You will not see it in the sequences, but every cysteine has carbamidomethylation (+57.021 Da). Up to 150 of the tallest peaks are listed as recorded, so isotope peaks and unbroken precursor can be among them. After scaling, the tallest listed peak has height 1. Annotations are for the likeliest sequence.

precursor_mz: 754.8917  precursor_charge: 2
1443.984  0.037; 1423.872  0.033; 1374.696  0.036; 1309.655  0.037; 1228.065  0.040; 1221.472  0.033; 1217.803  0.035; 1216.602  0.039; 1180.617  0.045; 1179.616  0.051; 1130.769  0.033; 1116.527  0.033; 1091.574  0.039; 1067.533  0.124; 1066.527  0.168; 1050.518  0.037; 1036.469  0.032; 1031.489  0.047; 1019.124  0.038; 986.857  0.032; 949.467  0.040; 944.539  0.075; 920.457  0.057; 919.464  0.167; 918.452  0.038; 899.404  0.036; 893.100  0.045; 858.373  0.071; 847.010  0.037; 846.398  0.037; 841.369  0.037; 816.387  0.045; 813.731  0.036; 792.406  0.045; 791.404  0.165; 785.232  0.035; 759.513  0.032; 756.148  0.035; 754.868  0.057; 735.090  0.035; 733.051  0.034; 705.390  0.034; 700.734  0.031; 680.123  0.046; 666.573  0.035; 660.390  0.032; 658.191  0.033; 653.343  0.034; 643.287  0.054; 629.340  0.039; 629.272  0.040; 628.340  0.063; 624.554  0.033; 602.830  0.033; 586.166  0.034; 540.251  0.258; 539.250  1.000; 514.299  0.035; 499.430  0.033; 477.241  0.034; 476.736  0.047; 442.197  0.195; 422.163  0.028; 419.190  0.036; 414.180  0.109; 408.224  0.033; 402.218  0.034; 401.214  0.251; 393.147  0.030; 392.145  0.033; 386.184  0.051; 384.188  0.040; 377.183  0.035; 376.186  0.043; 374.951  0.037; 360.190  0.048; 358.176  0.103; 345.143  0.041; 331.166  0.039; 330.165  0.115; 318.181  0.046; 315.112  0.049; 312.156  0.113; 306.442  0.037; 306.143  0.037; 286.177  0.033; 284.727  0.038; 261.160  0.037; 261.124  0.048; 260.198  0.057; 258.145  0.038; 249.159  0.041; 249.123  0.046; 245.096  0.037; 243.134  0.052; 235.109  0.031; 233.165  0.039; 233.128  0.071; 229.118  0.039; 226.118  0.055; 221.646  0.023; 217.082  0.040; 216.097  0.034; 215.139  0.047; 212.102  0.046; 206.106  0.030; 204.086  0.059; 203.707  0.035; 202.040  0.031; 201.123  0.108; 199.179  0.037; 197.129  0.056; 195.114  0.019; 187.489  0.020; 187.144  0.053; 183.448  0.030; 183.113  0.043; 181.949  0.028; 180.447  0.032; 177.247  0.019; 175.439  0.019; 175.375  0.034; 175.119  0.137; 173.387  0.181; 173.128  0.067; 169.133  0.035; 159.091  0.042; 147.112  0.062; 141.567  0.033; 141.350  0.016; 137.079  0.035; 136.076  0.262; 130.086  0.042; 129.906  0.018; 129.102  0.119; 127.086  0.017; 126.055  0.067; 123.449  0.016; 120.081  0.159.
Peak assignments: y1 at 175.12, y3 at 401.21, y4 at 514.30, y5 at 628.34, y6 at 791.40, y7 at 919.46, y8 at 1066.53, y9 at 1179.62, b2 at 201.12, b3 at 330.17, y3-NH3 at 384.19, b2-H2O at 183.11, b3-H2O at 312.16, a2 at 173.13, immonium F at 120.08, immonium Y at 136.08, immonium Y iso1 at 137.08, b3 iso1 at 331.17, y3 iso1 at 402.22, y5 iso1 at 629.34, y6 iso1 at 792.41, y8 iso1 at 1067.53, y9 iso1 at 1180.62
Sequence: LSELFQYNIPER
Confidence: 0.99
Other contenders: none
Mods: none
Chemical formula: C69H105N17O21
Theoretical neutral mass: 1507.7671 Da
Matched intensity: 27%
Cleavages seen: 9 of 11
Order not fixed by the main ion series: L1-S2, P10-E11

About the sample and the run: The sample: organism: human gut microbiota; material: fecal microbes (stool). Enzyme: trypsin. Fragmentation: HCD; instrument: Orbitrap Fusion.